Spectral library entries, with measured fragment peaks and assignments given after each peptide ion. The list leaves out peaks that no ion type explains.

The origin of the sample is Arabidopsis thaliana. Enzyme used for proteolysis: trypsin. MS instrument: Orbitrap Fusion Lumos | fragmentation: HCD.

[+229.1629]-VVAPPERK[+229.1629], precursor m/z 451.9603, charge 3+
230.171,10000 [whole tag]  499.345,8491 [b3]  428.308,4906 [b2]  741.446,3228 [y4-NH3]  329.239,3191 [b1]  376.276,2630 [y1]  419.754,2375 [y5-NH3 2+]  513.320,2264 [y7 2+]
301.244,1890 [a1]  855.525,1652 [y5]  428.267,1644 [y5 2+]  838.494,1287 [y5-NH3]  266.693,1179 [y2 2+]  644.393,1170 [y3-NH3]  463.785,920 [y6 2+]  926.562,886 [y6]
371.227,801 [y4-NH3 2+]  515.351,628 [y2-NH3]  471.350,578 [a3]  822.490,497 [b6]  758.471,482 [y4]  1025.628,466 [y7]  489.802,457 [b7 2+]  400.313,454 [a2]
112.087,284 [R-NH3 immonium]  532.377,213 [y2]
Estimated probability: 0.99

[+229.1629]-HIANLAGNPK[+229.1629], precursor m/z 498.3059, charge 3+
473.330,10000 [y2]  333.201,9451 [b4 2+]  665.395,6505 [b4]  367.230,5181 [b1]  230.170,5068 [whole tag]  376.277,3572 [y1]  644.394,2680 [y4]  237.168,2600 [y2 2+]
480.314,2496 [b2]  551.351,2162 [b3]  389.743,1844 [b5 2+]  276.179,1719 [b3 2+]  715.431,1591 [y5]  110.071,821 [H immonium]  240.661,817 [b2 2+]  778.479,734 [b5]
587.373,664 [y3]  849.516,660 [b6]  627.369,552 [y4-NH3]  637.400,471 [a4]  906.536,461 [b7]  750.482,448 [a5]  452.319,438 [a2]  339.235,423 [a1]
200.140,389 [internal-NL-CO]  698.404,380 [y5-NH3]  425.262,362 [b6 2+]  380.737,348 [b5-H2O 2+]  1020.578,344 [b8]  172.072,249 [internal-GN]  299.171,244 [internal-IAN]  228.135,221 [internal-NL]
878.540,215 [a7]  185.129,205 [internal-IA]
Estimated probability: 0.99

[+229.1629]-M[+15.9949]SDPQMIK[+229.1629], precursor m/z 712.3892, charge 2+
680.391,10000 [prec-CH4SO 2+]  515.268,6304 [b3-CH4SO]  845.513,6055 [y5]  230.171,2539 [whole tag]  376.277,2390 [y1]  579.266,1164 [b3]  489.361,1076 [y2]  620.402,791 [y3]
871.420,648 [b6-CH4SO]  960.541,626 [y6]  740.379,483 [b5-CH4SO]  1047.571,482 [y7]  984.504,432 [b7-CH4SO]  377.207,324 [b1]  357.160,318 [internal-PQM]  748.460,251 [y4]
400.241,245 [b2-CH4SO]  804.379,165 [b5]  470.245,127 [internal-PQMI]  935.418,127 [b6]  828.494,108 [y5-NH3]  703.881,106 [prec-NH3 2+]
Estimated probability: 0.99

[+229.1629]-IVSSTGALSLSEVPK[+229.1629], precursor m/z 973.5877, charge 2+
473.330,10000 [y2]  230.171,5562 [whole tag]  343.255,3308 [b1]  845.496,2175 [b7]  442.324,1869 [b2]  315.260,1836 [a1]  958.580,1678 [b8]  1374.772,1367 [b12]
376.277,1353 [y1]  572.399,1290 [y3]  1474.842,1251 [b13 isotope]  1473.840,1248 [b13]  1045.612,977 [b9]  774.459,969 [b6]  529.356,886 [b3]  788.474,863 [y5]
988.591,833 [y7]  717.436,686 [b5]  1140.684,651 [b10-H2O]  1245.726,613 [b11]  616.388,606 [b4]  1505.847,549 [y13 isotope]  1356.764,535 [b12-H2O]  701.441,507 [y4]
1027.599,502 [b9-H2O]  901.556,438 [y6]  1159.699,411 [b10 isotope]  1158.698,402 [b10]  1504.842,395 [y13]  1229.730,385 [y10]  1101.675,337 [y8]  817.500,332 [a7]
930.583,244 [a8]  1346.772,238 [a12]  689.443,236 [a5]  1417.806,226 [y12]  201.124,209 [internal-LS]  699.423,208 [b5-H2O]  414.326,186 [a2]  1227.721,177 [b11-H2O]
1445.852,155 [a13]  588.390,151 [a4]
Estimated probability: 0.99